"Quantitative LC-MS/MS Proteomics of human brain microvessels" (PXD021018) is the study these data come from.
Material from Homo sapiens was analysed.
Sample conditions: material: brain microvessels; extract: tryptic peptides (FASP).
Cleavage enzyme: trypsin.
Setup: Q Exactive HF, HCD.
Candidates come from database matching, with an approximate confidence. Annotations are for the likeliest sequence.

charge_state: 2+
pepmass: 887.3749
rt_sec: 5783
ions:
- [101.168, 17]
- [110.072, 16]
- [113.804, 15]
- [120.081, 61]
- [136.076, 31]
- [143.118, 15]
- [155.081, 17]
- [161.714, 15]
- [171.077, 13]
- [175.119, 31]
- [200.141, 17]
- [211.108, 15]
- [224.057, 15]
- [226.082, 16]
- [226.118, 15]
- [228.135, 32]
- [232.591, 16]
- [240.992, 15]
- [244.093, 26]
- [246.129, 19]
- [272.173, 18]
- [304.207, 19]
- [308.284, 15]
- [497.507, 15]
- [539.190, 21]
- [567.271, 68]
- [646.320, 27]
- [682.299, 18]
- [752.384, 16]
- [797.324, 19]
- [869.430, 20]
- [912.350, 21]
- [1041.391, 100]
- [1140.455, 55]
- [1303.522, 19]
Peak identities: 175.119 -> y1 +R, 567.271 -> y4 +NMF, 682.299 -> y5 +D, 797.324 -> y6 +D, 912.350 -> y7 +D, 1041.391 -> y8 +E, 1140.455 -> y9 +V, 1303.522 -> y10 +Y, 228.135 -> b2 +LN, 211.108 -> b2-NH3, 200.141 -> a2, 226.082 -> NE-H2O internal, 244.093 -> NE internal, 120.081 -> immonium F, 136.076 -> immonium Y
First choice: LNENYVEDDDNMFR
Estimated confidence: 99%
PTMs: none
Calculated mass: 1772.7312 Da
Backbone bonds with an ion: 9 of 13
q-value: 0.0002
Residues the ladder does not order: L1-N2, E3-N4, N11-F13